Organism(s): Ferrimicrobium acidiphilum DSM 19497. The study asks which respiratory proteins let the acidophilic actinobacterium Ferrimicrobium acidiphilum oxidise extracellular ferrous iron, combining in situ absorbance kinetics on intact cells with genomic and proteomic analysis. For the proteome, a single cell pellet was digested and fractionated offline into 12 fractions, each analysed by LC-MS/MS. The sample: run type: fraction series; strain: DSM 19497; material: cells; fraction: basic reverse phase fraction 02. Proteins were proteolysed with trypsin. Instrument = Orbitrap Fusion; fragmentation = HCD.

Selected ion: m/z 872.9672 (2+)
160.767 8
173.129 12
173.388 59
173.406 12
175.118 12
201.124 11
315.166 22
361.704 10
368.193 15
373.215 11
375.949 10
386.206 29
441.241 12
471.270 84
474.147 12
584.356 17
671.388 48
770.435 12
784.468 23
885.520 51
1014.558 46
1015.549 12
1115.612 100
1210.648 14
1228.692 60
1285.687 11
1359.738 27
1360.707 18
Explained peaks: 173.129 a2, 175.118 y1, 201.124 b2, 315.166 b3, 368.193 b4-H2O, 386.206 b4, 471.270 y5, 584.356 y6, 671.388 y7, 784.468 y8, 885.520 y9, 1014.558 y10, 1115.612 y11, 1228.692 y12, 1359.738 y13
Call: SINAMLTETISIPGAAR
Probability: 99%
Chemical formula: C74H129N21O25S
Calculated monoisotopic mass: 1743.9189 Da
Matched intensity: 73%
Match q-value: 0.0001
Protein's organism: Ferrimicrobium acidiphilum
Precursor neutral mass: 1743.920 Da